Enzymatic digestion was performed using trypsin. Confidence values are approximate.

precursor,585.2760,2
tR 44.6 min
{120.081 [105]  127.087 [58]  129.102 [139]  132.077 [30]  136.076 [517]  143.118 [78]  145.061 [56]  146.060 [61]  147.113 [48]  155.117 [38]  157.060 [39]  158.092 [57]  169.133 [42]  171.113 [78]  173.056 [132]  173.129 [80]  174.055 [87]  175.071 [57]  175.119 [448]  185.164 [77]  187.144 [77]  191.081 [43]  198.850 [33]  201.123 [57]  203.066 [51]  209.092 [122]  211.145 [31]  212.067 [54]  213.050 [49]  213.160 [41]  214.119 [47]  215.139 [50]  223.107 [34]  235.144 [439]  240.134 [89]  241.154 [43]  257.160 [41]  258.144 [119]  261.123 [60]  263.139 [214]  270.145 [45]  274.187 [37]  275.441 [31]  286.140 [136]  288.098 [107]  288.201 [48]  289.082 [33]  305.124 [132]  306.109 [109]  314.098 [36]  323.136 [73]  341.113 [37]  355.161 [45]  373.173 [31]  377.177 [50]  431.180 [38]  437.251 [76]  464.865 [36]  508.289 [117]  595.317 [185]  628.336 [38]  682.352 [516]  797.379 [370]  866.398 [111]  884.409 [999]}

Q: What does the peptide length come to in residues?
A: It contains 11 residues.

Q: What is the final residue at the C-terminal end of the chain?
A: R, arginine.

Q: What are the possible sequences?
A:
- DGLSDSSAYVR: 99%

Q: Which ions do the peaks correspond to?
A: 136.076 [imm. Y] | 143.118 [int(GL-28)] | 145.061 [a2] | 157.060 [int(SS-18)] | 158.092 [y1-17] | 171.113 [int(GL)] | 173.056 [b2] | 173.129 [int(LS-28)] | 175.071 [int(SS)] | 175.119 [y1] | 201.123 [int(LS)] | 203.066 [int(SD)] | 235.144 [int(YV-28)] | 257.160 [y2-17] | 258.144 [a3] | 263.139 [int(YV)] | 274.187 [y2] | 286.140 [b3] | 355.161 [b4-18] | 373.173 [b4] | 437.251 [y3] | 508.289 [y4] | 595.317 [y5] | 682.352 [y6] | 797.379 [y7] | 866.398 [y8-18] | 884.409 [y8]

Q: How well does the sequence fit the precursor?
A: Since the calculated m/z is 585.2753, the error works out to +1.2 ppm.

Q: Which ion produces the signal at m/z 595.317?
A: The peak at m/z 595.317 comes from y5, that is, the last 5 residues (SAYVR), charge 1+.

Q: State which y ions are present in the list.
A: y1, y2, y3, y4, y5, y6, y7 and y8.